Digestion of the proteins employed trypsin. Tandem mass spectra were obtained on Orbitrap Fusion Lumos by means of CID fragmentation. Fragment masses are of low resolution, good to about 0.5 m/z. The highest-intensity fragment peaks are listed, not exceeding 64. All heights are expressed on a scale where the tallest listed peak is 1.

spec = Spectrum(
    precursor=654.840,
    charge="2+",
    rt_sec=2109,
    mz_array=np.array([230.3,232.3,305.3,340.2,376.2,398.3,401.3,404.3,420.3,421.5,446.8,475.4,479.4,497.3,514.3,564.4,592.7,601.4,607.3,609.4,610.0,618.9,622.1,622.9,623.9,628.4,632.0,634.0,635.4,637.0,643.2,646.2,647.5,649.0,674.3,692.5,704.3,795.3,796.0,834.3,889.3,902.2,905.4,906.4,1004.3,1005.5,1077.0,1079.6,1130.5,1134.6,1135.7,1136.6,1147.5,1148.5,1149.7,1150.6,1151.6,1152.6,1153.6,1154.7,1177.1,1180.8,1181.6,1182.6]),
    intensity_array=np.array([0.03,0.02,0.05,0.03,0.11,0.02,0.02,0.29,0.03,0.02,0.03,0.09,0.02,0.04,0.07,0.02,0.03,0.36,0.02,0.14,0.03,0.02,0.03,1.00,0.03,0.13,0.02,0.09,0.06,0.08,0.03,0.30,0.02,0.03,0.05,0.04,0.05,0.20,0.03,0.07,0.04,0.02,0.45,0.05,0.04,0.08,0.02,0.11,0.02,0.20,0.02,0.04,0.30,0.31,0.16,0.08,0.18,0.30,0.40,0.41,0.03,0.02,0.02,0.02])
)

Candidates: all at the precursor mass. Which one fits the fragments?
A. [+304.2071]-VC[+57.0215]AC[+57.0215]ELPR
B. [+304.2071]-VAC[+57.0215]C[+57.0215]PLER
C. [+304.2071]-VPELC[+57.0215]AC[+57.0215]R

The peptide is [+304.2071]-VAC[+57.0215]C[+57.0215]PLER (B). Matches (b and y ions) = 8 for A, 10 for B and 4 for C.

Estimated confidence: very high
Fragment assignments:
905.4: y7
404.3: b1
795.3: b4
1134.6: b7
376.2: a1
475.4: b2
1005.5: b6
834.3: y6
514.3: y4
635.4: b3
906.4: y7 isotope
674.3: y5
497.3: y4-NH3
607.3: a3
1135.7: b7 isotope